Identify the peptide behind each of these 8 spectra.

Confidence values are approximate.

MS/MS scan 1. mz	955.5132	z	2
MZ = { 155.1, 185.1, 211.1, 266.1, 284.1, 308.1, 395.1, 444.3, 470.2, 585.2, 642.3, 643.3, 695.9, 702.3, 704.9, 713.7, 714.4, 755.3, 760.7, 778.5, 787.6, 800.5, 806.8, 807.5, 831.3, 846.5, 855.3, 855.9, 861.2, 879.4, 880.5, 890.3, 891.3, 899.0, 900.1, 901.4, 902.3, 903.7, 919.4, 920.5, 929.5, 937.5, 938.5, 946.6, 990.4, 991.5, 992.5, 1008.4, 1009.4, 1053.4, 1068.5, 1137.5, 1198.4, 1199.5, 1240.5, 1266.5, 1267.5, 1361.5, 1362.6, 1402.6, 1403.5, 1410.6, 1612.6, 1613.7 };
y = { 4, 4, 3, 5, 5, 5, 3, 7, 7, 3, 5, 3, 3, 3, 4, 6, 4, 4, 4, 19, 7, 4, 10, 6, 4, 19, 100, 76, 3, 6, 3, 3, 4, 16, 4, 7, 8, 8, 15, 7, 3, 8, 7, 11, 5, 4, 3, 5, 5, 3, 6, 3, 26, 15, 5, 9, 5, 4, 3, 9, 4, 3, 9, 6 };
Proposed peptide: ISPPIK[+8.0142]EEETK[+8.0142]GDSVEK[+8.0142] - very strong, 99%
Explained intensity: 51%; Observed mass: 1909.012 Da
Annotated peaks: 155.1: y1; 266.1: y2-H2O; 284.1: y2; 395.1: b4; 470.2: y4; 585.2: y5; 642.3: y6; 755.3: b7-H2O; 778.5: y7; 806.8: y14++; 846.5: y15-H2O++; 855.3: y15++; 861.2: y8-H2O; 879.4: y8; 880.5: y8 isotope; 899.0: y16++; 902.3: b8; 946.6: parent-H2O++; 990.4: y9-H2O; 1008.4: y9; 1137.5: y10; 1240.5: a11; 1266.5: y11; 1267.5: y11 isotope; 1402.6: y12; 1403.5: y12 isotope; 1612.6: y14; 1613.7: y14 isotope

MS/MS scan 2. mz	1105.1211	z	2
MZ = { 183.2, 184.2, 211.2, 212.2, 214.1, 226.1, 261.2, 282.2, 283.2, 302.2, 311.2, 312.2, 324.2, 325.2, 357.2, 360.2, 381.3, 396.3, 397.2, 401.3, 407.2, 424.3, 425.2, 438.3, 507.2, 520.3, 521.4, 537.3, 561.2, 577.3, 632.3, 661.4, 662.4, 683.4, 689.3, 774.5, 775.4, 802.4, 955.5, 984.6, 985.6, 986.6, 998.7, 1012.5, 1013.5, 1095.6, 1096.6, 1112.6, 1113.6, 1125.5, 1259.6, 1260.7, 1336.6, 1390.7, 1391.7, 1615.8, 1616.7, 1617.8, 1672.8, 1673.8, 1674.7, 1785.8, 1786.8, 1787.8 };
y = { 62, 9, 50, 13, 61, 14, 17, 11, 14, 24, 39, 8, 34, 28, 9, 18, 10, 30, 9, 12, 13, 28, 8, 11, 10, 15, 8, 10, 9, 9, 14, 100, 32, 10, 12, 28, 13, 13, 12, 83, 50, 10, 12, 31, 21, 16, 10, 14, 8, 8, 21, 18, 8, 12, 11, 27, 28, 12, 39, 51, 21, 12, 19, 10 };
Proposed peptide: VNPILGPQMFQPILPYVFK[+8.0142] - very strong, 99%
Explained intensity: 59%; Observed mass: 2208.228 Da
Annotated peaks: 214.1: b2; 283.2: a3; 302.2: y2; 311.2: b3; 396.3: a4; 401.3: y3; 407.2: b4-NH3; 424.3: b4; 425.2: b4 isotope; 520.3: b5-NH3; 537.3: b5; 577.3: b6-NH3; 661.4: y5; 662.4: y5 isotope; 774.5: y6; 775.4: y6 isotope; 802.4: b8-NH3; 984.6: y8; 985.6: y8 isotope; 998.7: y17++; 1095.6: y9-NH3; 1096.6: y9-NH3 isotope; 1112.6: y9; 1113.6: y9 isotope; 1259.6: y10; 1260.7: y10 isotope; 1390.7: y11; 1391.7: y11 isotope; 1615.8: y13; 1616.7: y13 isotope; 1672.8: y14; 1785.8: y15

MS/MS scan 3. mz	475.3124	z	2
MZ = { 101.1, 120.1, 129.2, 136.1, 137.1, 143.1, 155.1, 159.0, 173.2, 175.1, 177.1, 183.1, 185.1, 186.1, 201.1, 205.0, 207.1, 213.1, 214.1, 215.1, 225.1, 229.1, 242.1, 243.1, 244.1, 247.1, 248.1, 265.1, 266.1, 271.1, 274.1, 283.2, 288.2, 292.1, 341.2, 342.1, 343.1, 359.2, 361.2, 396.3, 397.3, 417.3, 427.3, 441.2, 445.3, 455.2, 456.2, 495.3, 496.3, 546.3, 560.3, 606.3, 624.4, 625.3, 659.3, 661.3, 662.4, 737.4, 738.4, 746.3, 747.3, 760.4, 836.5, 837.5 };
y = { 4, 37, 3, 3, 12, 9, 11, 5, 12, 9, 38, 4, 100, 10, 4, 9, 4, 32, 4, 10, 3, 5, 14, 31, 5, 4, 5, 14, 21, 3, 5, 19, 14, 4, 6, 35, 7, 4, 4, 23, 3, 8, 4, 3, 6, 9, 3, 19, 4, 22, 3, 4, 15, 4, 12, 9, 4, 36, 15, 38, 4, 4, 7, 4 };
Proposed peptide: LVLEVLQK[+8.0142] - very strong, 99%
Explained intensity: 46%; Observed mass: 948.610 Da
Annotated peaks: 137.1: y1-H2O; 155.1: y1; 185.1: a2; 213.1: b2; 248.1: y4++; 265.1: y2-H2O; 266.1: y2-NH3; 283.2: y2; 396.3: y3; 397.3: y3 isotope; 427.3: a4; 455.2: b4; 456.2: b4 isotope; 495.3: y4; 496.3: y4 isotope; 606.3: y5-H2O; 624.4: y5; 625.3: y5 isotope; 737.4: y6; 738.4: y6 isotope; 836.5: y7; 837.5: y7 isotope

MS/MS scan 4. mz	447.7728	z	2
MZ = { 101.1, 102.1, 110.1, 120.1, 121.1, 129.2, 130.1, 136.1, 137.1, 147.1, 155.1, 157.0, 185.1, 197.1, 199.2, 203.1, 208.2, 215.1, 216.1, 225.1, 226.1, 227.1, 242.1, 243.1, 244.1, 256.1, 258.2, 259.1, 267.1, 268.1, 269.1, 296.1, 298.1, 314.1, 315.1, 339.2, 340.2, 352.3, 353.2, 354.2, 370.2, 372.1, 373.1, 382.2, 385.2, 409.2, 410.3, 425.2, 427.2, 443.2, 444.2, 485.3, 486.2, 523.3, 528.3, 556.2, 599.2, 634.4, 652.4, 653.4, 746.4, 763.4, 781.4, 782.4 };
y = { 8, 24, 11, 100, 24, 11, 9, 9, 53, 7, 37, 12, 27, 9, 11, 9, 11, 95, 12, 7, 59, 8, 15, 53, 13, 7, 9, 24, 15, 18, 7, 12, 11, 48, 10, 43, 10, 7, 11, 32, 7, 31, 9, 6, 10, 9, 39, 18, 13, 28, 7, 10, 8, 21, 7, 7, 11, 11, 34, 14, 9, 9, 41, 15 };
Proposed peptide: IEELALAK[+8.0142] - very strong, 99%
Explained intensity: 51%; Observed mass: 893.531 Da
Annotated peaks: 137.1: y1-H2O; 155.1: y1; 208.2: y2-H2O; 215.1: a2; 225.1: b2-H2O; 226.1: y2; 243.1: b2; 339.2: y3; 354.2: b3-H2O; 372.1: b3; 373.1: b3 isotope; 382.2: y7-H2O++; 410.3: y4; 485.3: b4; 523.3: y5; 528.3: a5; 556.2: b5; 634.4: y6-H2O; 652.4: y6; 653.4: y6 isotope; 763.4: y7-H2O; 781.4: y7; 782.4: y7 isotope

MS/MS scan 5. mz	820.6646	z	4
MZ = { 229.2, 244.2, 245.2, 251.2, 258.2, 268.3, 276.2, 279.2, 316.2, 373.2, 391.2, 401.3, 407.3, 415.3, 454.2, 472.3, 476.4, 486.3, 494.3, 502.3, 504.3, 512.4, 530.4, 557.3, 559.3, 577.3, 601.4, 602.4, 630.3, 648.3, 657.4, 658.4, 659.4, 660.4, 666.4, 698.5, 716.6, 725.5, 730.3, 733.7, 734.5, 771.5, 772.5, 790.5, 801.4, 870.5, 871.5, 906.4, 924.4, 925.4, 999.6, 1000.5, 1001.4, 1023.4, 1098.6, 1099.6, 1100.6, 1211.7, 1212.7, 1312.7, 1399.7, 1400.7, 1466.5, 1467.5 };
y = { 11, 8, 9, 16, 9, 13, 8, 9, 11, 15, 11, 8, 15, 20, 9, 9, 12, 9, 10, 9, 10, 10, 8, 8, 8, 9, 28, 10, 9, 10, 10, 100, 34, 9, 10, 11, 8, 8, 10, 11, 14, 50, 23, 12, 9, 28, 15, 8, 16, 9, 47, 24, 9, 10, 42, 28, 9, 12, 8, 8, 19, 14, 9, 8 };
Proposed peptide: MFQSTAGSGGVQEDALMAVSTLVEVLGGEFLK[+8.0142] - very strong, 99%
Explained intensity: 67%; Observed mass: 3278.629 Da
Annotated peaks: 251.2: y2-NH3; 268.3: y2; 279.2: b2; 407.3: b3; 415.3: y3; 494.3: b4; 577.3: b5-H2O; 601.4: y5; 602.4: y5 isotope; 648.3: b6-H2O; 658.4: y6; 659.4: y6 isotope; 666.4: b6; 771.5: y7; 772.5: y7 isotope; 790.5: b16++; 870.5: y8; 871.5: y8 isotope; 906.4: b10-H2O; 924.4: b10; 925.4: b10 isotope; 999.6: y9; 1023.4: b11; 1098.6: y10; 1099.6: y10 isotope; 1211.7: y11; 1212.7: y11 isotope; 1312.7: y12; 1399.7: y13; 1400.7: y13 isotope; 1466.5: b15; 1467.5: b15 isotope

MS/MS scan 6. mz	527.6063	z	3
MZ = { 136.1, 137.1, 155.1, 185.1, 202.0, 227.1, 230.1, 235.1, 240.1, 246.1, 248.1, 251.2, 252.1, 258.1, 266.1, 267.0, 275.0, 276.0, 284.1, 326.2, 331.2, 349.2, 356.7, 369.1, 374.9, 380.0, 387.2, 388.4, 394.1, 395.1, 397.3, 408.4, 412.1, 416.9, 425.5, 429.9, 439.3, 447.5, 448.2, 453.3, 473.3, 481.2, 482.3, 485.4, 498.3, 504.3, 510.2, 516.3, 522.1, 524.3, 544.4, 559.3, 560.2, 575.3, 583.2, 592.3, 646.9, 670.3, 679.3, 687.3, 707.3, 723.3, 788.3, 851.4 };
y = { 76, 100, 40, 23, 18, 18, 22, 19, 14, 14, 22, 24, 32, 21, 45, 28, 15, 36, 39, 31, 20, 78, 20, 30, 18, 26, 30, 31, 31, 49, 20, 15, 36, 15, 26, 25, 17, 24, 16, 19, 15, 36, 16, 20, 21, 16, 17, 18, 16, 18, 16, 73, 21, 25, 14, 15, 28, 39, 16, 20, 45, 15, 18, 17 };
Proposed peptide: K[+8.0142]LHEYNTQFQEK[+8.0142] - very strong, 99%
Explained intensity: 34%; Observed mass: 1579.797 Da
Annotated peaks: 136.1: Y immonium; 137.1: y1-H2O; 155.1: y1; 284.1: y2; 387.2: b3; 395.1: y6++ or y3-NH3; 397.3: b6++; 412.1: y3; 498.3: b4-H2O; 516.3: b4; 559.3: y4; 560.2: y4 isotope; 679.3: b5; 687.3: y5; 723.3: y11++; 788.3: y6

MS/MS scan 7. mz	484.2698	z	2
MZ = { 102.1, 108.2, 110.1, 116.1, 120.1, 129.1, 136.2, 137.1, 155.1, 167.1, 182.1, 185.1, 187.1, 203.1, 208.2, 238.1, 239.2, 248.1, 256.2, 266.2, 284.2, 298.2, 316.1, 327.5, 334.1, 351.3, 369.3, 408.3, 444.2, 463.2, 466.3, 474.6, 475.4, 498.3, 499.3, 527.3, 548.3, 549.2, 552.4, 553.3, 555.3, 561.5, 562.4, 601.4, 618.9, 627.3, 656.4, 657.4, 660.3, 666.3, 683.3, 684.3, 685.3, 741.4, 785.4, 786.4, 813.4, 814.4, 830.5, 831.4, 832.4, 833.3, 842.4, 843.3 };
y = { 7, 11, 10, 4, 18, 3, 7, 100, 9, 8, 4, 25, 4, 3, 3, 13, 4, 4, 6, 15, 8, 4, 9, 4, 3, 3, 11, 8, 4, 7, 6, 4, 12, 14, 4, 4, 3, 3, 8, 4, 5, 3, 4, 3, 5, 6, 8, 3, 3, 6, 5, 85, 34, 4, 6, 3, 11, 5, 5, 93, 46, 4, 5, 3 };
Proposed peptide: K[+8.0142]FGEEIAR[+10.0083] - very strong, 99%
Explained intensity: 56%; Observed mass: 966.525 Da
Annotated peaks: 120.1: F immonium; 167.1: y1-H2O; 185.1: y1; 238.1: y2-H2O; 266.2: b2-H2O; 284.2: b2; 351.3: y3-H2O; 369.3: y3; 475.4: parent-H2O++; 498.3: y4; 499.3: y4 isotope; 627.3: y5; 666.3: y6-H2O; 684.3: y6; 685.3: y6 isotope; 813.4: y7-H2O; 831.4: y7; 832.4: y7 isotope

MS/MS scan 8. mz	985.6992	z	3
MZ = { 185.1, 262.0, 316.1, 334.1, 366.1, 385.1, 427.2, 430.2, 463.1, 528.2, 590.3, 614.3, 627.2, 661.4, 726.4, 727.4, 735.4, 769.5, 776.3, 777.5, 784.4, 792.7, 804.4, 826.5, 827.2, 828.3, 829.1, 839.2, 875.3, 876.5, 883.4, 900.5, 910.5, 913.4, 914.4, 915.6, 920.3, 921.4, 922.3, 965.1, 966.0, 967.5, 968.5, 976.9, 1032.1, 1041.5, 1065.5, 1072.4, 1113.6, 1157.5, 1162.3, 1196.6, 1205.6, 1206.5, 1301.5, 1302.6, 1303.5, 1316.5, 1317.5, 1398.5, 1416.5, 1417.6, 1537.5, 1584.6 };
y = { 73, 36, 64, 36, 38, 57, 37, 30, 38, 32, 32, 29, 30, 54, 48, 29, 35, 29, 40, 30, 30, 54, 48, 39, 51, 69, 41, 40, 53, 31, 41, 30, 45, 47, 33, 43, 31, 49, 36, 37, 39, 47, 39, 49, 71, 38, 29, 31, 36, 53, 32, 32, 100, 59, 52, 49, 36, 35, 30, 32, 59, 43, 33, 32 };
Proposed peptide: EGM[+15.9949]NPSYDEYADS[+79.9663]DEDQHDAYLER[+10.0083] - very strong, 99%
Explained intensity: 23%; Observed mass: 2954.076 Da
Annotated peaks: 185.1: y1; 334.1: b3; 427.2: y3; 430.2: b4-H2O; 590.3: y4; 614.3: b6-H2O; 661.4: y5; 769.5: b13-H2O++ or y18-H2O+++; 776.3: y6; 784.4: y12++; 900.5: b15++; 910.5: b8; 913.4: y7; 914.4: y7 isotope; 1041.5: y8; 1162.3: y18++

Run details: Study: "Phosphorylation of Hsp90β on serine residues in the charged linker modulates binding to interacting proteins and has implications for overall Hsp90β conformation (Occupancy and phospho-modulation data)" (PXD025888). The sample is from Homo sapiens. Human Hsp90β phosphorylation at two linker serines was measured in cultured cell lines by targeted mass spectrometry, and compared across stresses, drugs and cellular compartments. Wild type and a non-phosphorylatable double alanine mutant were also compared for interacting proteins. Spectrometer: Orbitrap Fusion. MS2 resolution: low (0.5 m/z tolerance).